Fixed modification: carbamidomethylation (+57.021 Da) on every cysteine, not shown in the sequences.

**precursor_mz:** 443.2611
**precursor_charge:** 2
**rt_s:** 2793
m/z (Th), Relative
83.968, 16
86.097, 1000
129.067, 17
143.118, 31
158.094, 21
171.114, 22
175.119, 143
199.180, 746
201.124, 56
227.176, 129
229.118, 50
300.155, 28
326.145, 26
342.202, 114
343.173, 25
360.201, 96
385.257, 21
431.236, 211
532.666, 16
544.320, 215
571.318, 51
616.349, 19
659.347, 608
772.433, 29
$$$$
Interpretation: LIDLAGQR
Assignment confidence: 99%
Mods: none; Formula: C38H68N12O12; Calculated mass: 884.5080 Da; Error: -0.4 ppm; Matched intensity: 95%; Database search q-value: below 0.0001; Neutral mass: 884.508 Da; Stretches of unproven order: G6-Q7
What each peak is: 86.097 imm(L/I) | 129.067 AG internal | 158.094 y1-NH3 | 175.119 y1 | 199.180 a2 | 201.124 ID-CO internal | 227.176 b2 | 229.118 ID internal | 300.155 DLA internal | 342.202 b3 | 343.173 y3-NH3 | 360.201 y3 | 431.236 y4 | 544.320 y5 | 659.347 y6 | 772.433 y7

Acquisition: Material from Microbacterium sp. was analysed. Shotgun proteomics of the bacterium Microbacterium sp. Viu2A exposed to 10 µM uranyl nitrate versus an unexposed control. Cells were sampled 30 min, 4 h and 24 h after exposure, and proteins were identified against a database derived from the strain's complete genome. The sample: strain: Viu2A. Protease: trypsin. Acquisition was done on Q Exactive HF.